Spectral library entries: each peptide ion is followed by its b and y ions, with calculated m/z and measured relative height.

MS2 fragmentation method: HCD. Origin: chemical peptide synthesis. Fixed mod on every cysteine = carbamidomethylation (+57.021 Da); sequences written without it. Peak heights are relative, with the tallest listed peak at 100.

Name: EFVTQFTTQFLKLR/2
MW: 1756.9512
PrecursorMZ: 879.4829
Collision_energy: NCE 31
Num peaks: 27
175.119 20 y1
277.118 92 b2
288.203 19 y2
376.187 27 b3
416.298 24 y3
453.282 1 y7++
477.234 14 b4
503.806 2 y8++
529.382 14 y4
577.340 8 y9++
605.293 8 b5
641.369 11 y10++
676.450 20 y5
691.893 47 y11++
741.427 23 y12++
752.361 7 b6
804.509 20 y6
814.962 5 y13++
905.557 39 y7
1006.604 81 y8
1082.515 1 b9
1153.673 100 y9
1229.584 1 b10
1281.731 43 y10
1382.779 57 y11
1481.848 10 y12
1583.847 2 b13

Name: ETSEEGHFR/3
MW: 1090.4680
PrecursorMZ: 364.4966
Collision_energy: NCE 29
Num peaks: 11
175.119 81 y1
230.127 36 y3++
258.638 32 y4++
322.187 82 y2
323.159 19 y5++
387.680 7 y6++
431.196 51 y7++
459.246 26 y3
516.268 100 y4
645.310 95 y5
774.353 10 y6

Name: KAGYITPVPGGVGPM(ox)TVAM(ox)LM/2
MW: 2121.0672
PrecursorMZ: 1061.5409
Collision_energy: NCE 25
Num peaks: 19
263.142 4 y2
410.178 12 y3
420.224 4 b4
481.215 18 y4
533.308 22 b5
634.356 38 b6
721.379 3 b15++
771.903 6 b16++
821.437 12 b17++
830.477 100 b8
856.956 26 b18++
930.473 59 b19++
982.441 19 y9
987.015 49 b20++
1041.573 4 b11
1140.641 24 b12
1197.663 6 b13
1292.605 45 y13
1488.726 5 y15